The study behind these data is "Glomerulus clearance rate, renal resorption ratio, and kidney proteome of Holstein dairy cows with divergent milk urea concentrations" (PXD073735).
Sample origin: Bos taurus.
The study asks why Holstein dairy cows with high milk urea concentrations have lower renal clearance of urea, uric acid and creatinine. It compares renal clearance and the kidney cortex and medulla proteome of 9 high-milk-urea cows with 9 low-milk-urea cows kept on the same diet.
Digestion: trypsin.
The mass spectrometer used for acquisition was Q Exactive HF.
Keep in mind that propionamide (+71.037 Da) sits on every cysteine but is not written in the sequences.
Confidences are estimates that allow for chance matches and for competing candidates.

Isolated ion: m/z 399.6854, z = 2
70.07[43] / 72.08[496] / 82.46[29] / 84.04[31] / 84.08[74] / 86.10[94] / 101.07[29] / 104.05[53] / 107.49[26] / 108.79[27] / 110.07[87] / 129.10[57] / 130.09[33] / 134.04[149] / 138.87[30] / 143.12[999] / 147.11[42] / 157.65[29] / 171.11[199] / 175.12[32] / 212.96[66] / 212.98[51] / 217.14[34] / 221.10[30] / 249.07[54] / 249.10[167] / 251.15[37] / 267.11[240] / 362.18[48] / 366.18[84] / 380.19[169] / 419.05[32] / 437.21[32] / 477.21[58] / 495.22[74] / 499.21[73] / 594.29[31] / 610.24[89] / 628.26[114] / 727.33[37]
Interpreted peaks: 134.04 (y1) | 249.07 (y2) | 499.21 (y4) | 628.26 (y5) | 727.33 (y6) | 171.11 (b2) | 437.21 (b4) | 610.24 (y5-H2O) | 143.12 (a2) | 249.10 (EH-H2O internal) | 251.15 (HL internal) | 267.11 (EH internal) | 362.18 (EHL-H2O internal) | 366.18 (VEH internal) | 380.19 (EHL internal) | 495.22 (EHLD internal) | 72.08 (imm V) | 84.04 (imm E-H2O) | 86.10 (imm L/I) | 110.07 (imm H)
Possible peptides:
1) AVEHLDD: near certain, 99%
PTMs: none
Elemental formula: C33H51N9O14
Calculated monoisotopic mass: 797.3555 Da
Mass error: +0.9 ppm
Matched intensity: 80%
Cleavages seen: 6 of 6
Termini: one end was not made by the enzyme
Order not shown by the fragments: none